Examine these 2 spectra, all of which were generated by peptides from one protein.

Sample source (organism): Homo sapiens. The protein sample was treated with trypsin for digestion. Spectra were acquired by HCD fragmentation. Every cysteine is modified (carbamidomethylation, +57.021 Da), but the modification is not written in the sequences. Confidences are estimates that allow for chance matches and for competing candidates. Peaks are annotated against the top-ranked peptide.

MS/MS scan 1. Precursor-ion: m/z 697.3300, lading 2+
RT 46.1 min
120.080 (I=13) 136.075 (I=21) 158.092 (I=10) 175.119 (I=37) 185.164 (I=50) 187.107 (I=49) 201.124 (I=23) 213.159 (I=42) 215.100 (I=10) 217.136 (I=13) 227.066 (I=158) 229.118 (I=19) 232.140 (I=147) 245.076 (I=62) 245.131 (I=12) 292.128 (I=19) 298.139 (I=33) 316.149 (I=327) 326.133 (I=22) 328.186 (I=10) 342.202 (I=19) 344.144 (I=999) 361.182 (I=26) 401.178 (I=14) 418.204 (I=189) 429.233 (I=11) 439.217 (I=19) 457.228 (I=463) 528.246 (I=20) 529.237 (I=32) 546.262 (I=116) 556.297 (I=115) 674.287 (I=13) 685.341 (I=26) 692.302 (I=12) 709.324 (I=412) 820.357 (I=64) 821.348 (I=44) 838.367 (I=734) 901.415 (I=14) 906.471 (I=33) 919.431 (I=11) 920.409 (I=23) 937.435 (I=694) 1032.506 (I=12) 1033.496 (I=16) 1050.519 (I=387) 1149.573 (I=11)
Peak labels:
175.119,y1 +R
232.140,y2 +G
361.182,y3 +E
418.204,y4 +G
546.262,y5 +Q
709.324,y6 +Y
838.367,y7 +E
937.435,y8 +V
1050.519,y9 +L
245.076,b2 +[+42.0106]-SD
344.144,b3 +V
457.228,b4 +L
556.297,b5 +V
685.341,b6 +E
158.092,y1-17
401.178,y4-17
528.246,y5-18
529.237,y5-17
692.302,y6-17
820.357,y7-18
821.348,y7-17
919.431,y8-18
920.409,y8-17
1032.506,y9-18
227.066,b2-18
326.133,b3-18
439.217,b4-18
316.149,a3
429.233,a4
185.164,int(VL-28)
187.107,int(DV-28)
201.124,int(VE-28)
213.159,int(VL)
215.100,int(DV)
229.118,int(VE)
292.128,int(YQ)
328.186,int(DVL)
342.202,int(LVE)
136.075,immonium Y
Proposed peptide: [+42.0106]-SDVLVEYQGEGR, probability 0.99

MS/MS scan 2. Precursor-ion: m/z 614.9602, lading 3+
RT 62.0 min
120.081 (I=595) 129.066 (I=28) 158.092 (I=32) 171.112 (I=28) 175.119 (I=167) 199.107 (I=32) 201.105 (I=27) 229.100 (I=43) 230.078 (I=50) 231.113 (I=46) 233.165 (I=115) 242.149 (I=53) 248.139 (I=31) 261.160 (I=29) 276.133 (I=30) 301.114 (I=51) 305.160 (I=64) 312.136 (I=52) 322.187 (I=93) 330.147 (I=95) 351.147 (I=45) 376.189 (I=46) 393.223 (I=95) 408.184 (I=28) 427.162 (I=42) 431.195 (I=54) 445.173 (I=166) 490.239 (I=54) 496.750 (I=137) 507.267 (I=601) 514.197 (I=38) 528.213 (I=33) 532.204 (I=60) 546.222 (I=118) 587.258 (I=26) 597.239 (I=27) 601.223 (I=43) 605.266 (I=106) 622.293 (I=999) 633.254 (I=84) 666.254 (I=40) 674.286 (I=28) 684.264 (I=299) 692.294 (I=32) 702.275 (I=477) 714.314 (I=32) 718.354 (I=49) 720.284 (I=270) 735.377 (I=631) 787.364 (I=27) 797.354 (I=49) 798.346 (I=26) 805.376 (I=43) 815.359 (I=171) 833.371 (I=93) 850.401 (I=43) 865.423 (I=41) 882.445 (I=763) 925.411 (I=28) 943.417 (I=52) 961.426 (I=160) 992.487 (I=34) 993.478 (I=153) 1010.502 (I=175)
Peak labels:
175.119,y1 +R
322.187,y2 +F
393.223,y3 +A
507.267,y4 +N
622.293,y5 +D
735.377,y6 +L
882.445,y7 +F
1010.502,y8 +Q
199.107,b2 +TP
330.147,b3 +M
431.195,b4 +T
546.222,b5 +N[+0.9840]
633.254,b6 +S
720.284,b7 +S
833.371,b8 +I
961.426,b9 +Q
158.092,y1-17
305.160,y2-17
490.239,y4-17
605.266,y5-17
718.354,y6-17
865.423,y7-17
992.487,y8-18
993.478,y8-17
496.750,y8-18^2+
312.136,b3-18
528.213,b5-18
702.275,b7-18
815.359,b8-18
943.417,b9-18
171.112,a2
692.294,a7
805.376,a8
201.105,int(PM-28)
229.100,int(PM)
230.078,int(DN)
233.165,int(FL-28)
242.149,int(IQ)
248.139,int(QF-28)
261.160,int(FL)
276.133,int(QF)
301.114,int(DNA)
376.189,int(FLD)
445.173,int(PMTN[+0.9840])
532.204,int(PMTN[+0.9840]S)
120.081,immonium F
Proposed peptide: TPMTN[+0.9840]SSIQFLDNAFR, probability 0.99

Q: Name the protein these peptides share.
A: N-acetylglucosamine-6-sulfatase (GNS, P15586).

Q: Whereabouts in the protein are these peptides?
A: TPMTNSSIQFLDNAFR (275-290), SDVLVEYQGEGR (410-421).

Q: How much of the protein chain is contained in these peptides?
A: 28 out of 552 residues (5%).